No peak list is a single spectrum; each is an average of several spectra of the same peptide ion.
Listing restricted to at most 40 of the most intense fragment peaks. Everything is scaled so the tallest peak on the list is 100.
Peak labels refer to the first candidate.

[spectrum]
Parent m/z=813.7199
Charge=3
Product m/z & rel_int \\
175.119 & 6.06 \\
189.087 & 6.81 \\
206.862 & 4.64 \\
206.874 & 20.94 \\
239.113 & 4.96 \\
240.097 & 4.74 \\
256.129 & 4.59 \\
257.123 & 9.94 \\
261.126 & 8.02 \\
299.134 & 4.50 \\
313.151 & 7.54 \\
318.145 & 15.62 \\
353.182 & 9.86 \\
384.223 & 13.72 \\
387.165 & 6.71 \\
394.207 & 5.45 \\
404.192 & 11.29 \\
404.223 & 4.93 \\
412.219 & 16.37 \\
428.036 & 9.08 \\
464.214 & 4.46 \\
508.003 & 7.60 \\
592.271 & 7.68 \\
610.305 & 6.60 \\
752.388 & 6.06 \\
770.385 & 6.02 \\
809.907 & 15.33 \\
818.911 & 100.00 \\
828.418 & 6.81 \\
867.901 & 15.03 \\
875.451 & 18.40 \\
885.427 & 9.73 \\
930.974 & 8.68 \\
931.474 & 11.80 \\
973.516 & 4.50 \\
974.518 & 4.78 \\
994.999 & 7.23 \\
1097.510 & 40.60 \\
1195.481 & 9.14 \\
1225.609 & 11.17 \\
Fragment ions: 175.119 y1 +R, 404.223 y3 +QT, 1195.481 y9, 867.901 y15++, 189.087 b2 +ST, 464.214 b4 +FQ, 592.271 b5 +Q, 318.145 b3-H2O
Putative IDs:
1. STFQQLPGTGVKPDQFH[Phospho]SQTR | 0.90
Modifications: phosphorylation on H17
Theoretical neutral mass: 2438.1380 Da
Share of listed intensity explained: 15%
Source protein: 2-oxoglutarate dehydrogenase E1 component (sucA, P0AFG3)
Protein's organism: Escherichia coli
Residues the ladder does not order: S1-T2, F3-Q4, P7-K12, P13-S18, Q19-T20

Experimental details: Biological source: Escherichia coli. Ions fragmented via HCD.